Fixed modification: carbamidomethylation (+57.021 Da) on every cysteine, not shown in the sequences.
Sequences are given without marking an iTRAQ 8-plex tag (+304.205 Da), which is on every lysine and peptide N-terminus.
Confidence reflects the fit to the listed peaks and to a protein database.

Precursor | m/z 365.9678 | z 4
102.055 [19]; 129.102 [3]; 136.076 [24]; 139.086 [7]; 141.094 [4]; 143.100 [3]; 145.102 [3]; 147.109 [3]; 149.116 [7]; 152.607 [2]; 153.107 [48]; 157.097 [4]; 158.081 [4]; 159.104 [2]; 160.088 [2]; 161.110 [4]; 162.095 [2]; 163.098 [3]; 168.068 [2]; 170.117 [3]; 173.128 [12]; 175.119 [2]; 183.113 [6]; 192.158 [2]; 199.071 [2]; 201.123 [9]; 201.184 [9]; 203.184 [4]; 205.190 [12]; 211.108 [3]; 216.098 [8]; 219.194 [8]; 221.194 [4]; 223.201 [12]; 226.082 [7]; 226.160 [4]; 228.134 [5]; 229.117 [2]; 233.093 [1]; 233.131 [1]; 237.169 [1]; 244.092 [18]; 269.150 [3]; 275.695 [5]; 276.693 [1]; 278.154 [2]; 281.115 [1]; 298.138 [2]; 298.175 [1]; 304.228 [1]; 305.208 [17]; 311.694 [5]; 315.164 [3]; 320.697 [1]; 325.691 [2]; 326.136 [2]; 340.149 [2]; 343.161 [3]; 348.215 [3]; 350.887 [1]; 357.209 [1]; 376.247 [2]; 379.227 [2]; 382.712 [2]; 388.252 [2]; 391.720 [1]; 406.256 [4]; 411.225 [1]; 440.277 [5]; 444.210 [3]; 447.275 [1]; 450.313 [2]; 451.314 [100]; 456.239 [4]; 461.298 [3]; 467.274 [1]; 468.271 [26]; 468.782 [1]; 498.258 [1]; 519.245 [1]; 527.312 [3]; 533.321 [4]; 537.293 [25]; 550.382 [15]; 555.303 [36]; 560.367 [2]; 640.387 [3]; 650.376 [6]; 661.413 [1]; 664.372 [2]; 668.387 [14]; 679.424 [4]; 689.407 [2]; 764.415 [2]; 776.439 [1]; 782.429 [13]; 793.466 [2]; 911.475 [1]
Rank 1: YSLNEVK
Match probability: 99%
Lower-ranked matches: n/a
Mods: only the fixed ones | Precursor error: -5.1 ppm | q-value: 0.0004 | Protein: Chlorophyll a-b binding protein, chloroplastic (PTTT1_LOCUS20310, A0A8J9X215) | Position in protein: 131-137
Ion assignments:
imm E	102.055
imm Y	136.076
internal SL-CO	173.128
internal SL-H2O	183.113
internal SL	201.123
internal EV-H2O	211.108
internal NE-CO	216.098
internal NE-H2O	226.082
y(1)++	226.160
internal LN	228.134
internal EV	229.117
internal NE	244.092
y(2)++	275.695
tag ion	305.208
internal SLN	315.164
internal NEV	343.161
a(1)	440.277
y(1)	451.314
internal LNEV	456.239
b(1)	468.271
a(2)	527.312
b(2)-H2O	537.293
y(2)	550.382
b(2)	555.303
a(3)	640.387
b(3)-H2O	650.376
y(3)-H2O	661.413
b(3)	668.387
y(3)	679.424
b(4)-H2O	764.415
y(4)-NH3	776.439
b(4)	782.429
y(4)	793.466
b(5)	911.475

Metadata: The material is from Phaeodactylum tricornutum. Sample details: material: cells. Protein digestion was performed with trypsin. Instrument of acquisition: LTQ Orbitrap Velos.